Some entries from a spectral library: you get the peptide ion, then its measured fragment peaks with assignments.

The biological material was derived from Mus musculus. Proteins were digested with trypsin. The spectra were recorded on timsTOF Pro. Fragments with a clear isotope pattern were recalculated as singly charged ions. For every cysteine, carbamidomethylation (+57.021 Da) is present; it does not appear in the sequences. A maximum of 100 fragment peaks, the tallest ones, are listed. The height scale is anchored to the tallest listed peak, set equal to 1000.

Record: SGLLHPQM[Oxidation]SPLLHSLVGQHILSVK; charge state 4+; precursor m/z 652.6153
BEGIN PEAKS
235.1169   32 = internal-HP
273.1310   24
333.2109   43 = y3
435.2662   39
446.2947   48 = y4
451.2665   27 = internal-LLHS
480.2896   76 = a5
508.2851   105 = b5
534.2981   39
545.7875   24
549.3240   43
559.3803   80 = y5
560.3100   31
560.8004   25
589.3038   34 = b11++
643.7748   35
654.3729   29
670.3223   25 = internal-PQM[Oxidation]SPL
696.4389   95 = y6
700.3768   40
702.3921   40
733.4021   111 = b7
741.4062   27
759.4097   34
760.7551   27
761.4675   24
766.7509   27
782.0901   28
822.1213   28
833.3956   28
858.9493   30
878.4920   32
881.5212   63 = y8
967.4605   78 = b9
980.5868   41 = y9
1017.5701   59
1054.5656   28
1061.5632   27
1072.5850   59 = b20-H2O++
1082.6188   28
1153.6416   41
1176.1508   31
1180.6992   111 = y11
1197.6923   27
1217.6497   24
1275.6670   32
1299.7460   60 = y12-H2O
1303.3345   39
1304.5544   136
1307.6633   32
1317.7648   315 = y12
1364.7386   45
1369.7159   43
1430.8395   119 = y13
1452.7842   28
1471.7500   66
1509.7394   36
1514.7720   74 = b14
1542.7809   37
1609.8544   27 = b15-H2O
1617.7670   31
1622.8762   25
1627.8638   58 = b15
1639.9803   57
1640.9811   119 = y15
1694.8646   47
1714.8525   40
1727.9918   91 = y16
1801.9707   24
1836.9772   41
1857.0111   27
1884.0074   28 = a18
1912.0059   146 = b18
1956.9349   49
1964.0474   27
1985.0673   36 = b19-CH4SO
2003.1042   24 = y18
2005.0992   26
2021.0714   35 = a19
2032.0358   28 = b19-NH3
2036.1525   58 = y19-CH4SO
2049.0586   115 = b19
2083.1418   83 = y19-NH3
2100.1548   213 = y19
2164.1501   27
2219.1975   28 = y20-H2O
2234.0127   42
2237.2188   96 = y20
2335.2996   30
2346.2708   41
2350.2993   61 = y21
2357.2327   37
2361.2856   37
2387.3110   25
2520.3972   116 = y23
2534.6201   34
2544.4448   190
2566.7998   24
2590.4387   201
2607.4336   1000 = prec
END PEAKS
Certainty: 99%

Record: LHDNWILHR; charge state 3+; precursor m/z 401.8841
BEGIN PEAKS
209.1624   29
215.3302   12
219.0845   16
230.0788   43 = internal-DN
241.0903   31
244.1657   14
247.4735   30
249.4539   10
251.1498   147 = b2
253.0887   48
264.6688   20
295.1490   169 = y2-NH3
298.1845   20
312.1762   209 = y2
315.0190   28
319.6566   33
333.0251   28
353.1539   81
362.2388   29
366.1760   151 = b3
367.1353   100 = internal-HDN
390.2053   44
395.1336   34
408.2352   81 = y3-NH3
408.6993   39
425.2607   1000 = y3
452.2299   52
457.2865   133
458.7579   36
464.2120   49
480.2191   240 = b4
497.2130   37
498.3108   43
525.2191   273
538.2626   36
538.3455   226 = y4
539.7806   42
540.3480   52
553.2165   107 = internal-HDNW
568.2654   94
576.2567   35
585.3144   84
621.2805   69
622.3010   28
638.3039   140 = a5
647.2814   85
648.2928   30 = b5-H2O
649.2697   49 = b5-NH3
666.3001   122 = b5
669.3100   26
705.3614   43
706.3752   31
718.3278   23
722.3766   154
724.3452   19
743.3816   23
755.3734   43
757.3962   77
767.3820   25
770.8887   20
779.3845   33 = b6
809.4382   15
818.3309   21
821.4416   112 = y6-NH3
825.4362   17
847.4895   27
849.4404   35
866.4456   69
918.4122   14
921.4328   16
933.4651   17
936.4981   14
941.5157   13
953.4974   22 = y7
964.3958   26
964.4701   14
982.4250   12
1017.4774   35
1061.4763   16
1102.5168   23
1149.6533   19
1418.1230   20
1739.3773   24
1745.7742   18
END PEAKS
Certainty: 99%

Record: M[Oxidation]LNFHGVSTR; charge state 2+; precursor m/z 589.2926
BEGIN PEAKS
226.6006   12
233.1313   31 = a2
261.1255   13 = b2
294.1464   19
311.1701   19 = b3-CH4SO
328.6800   42 = y6++
331.0455   12
339.2368   15
375.1679   86 = b3
382.7018   15
384.2001   14
393.7108   14
399.1748   15 = internal-NFH
403.1967   19
406.7188   17
430.2473   25
434.2197   14
444.2308   19
460.2351   34
462.2642   18 = y4
468.1975   27
494.2433   36 = a4
498.7481   35
512.2540   17
519.2878   249 = y5
520.7688   68
521.2559   37
522.2380   27 = b4
550.2804   30
566.2570   17
568.3080   16
568.6028   14
619.3062   15
631.2977   30 = a5
631.6860   16
652.3250   30
656.3466   323 = y6
659.2985   29 = b5
668.3356   18
673.3993   14
673.7228   14
695.3557   14
699.3990   14
706.0758   13
717.3050   13
735.3297   11
754.9766   12
755.3785   11
761.4406   11
782.8996   11
785.3956   16 = y7-H2O
803.4132   223 = y7
806.3147   11
816.3738   18
817.4121   13
820.4409   11
865.3962   15
867.9705   11
870.4424   11
882.4404   16
894.4805   13
901.4479   16
902.4078   11 = b8
917.4566   199 = y8
928.4196   10
943.4583   11
951.5065   16
1030.5500   38 = y9
1041.5073   20
1042.5266   11
1068.5215   18
1077.5444   19
1080.5515   20
1086.5532   91
1096.5533   125
1113.5760   412
1142.5364   15
1160.5503   145
1169.6498   26
1177.5750   1000 = prec
1181.6334   20
1341.6449   24
1367.7312   14
1379.7595   10
1398.7474   22
1418.6884   20
1487.7469   19
1573.7701   25
1594.8506   20
1817.8962   22
1835.9149   62
END PEAKS
Certainty: 99%